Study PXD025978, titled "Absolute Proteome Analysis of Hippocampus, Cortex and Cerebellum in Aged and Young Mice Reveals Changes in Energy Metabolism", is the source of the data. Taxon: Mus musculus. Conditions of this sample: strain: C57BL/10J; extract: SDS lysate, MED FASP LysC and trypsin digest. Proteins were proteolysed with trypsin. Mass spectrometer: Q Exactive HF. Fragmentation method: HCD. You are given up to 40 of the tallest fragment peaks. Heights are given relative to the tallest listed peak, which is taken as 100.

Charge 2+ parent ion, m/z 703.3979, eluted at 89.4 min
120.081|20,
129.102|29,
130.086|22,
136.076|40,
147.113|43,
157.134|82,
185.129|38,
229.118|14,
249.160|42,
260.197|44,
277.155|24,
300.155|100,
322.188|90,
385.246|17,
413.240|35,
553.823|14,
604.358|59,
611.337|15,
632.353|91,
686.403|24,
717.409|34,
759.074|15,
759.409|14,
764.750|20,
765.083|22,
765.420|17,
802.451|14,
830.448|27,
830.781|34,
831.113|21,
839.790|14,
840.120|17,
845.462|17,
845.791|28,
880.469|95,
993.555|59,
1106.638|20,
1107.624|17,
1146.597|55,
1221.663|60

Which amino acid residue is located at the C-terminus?
K (lysine).

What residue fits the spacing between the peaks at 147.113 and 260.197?
The two peaks differ by 113.084; this matches leucine or isoleucine (L/I), residue mass 113.084.

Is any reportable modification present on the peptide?
None.

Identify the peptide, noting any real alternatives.
AIDLLYWRDIK - 99%

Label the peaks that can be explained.
129.10 is y1-H2O+ | 130.09 is y1-NH3+ | 136.08 is immonium Y | 147.11 is y1+ | 157.13 is a2+ | 185.13 is b2+ | 229.12 is ID internal | 249.16 is LY-CO internal | 260.20 is y2+ | 277.16 is LY internal | 300.16 is b3+ | 385.25 is a4+ | 413.24 is b4+ | 553.82 is y8++ | 611.34 is y9++ | 717.41 is y5+ | 880.47 is y6+ | 993.56 is y7+ | 1106.64 is y8+ | 1146.60 is b9+ | 1221.66 is y9+

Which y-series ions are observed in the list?
y1, y2, y5, y6, y7, y8 and y9.

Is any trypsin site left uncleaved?
Number missed: 1, directly after R8.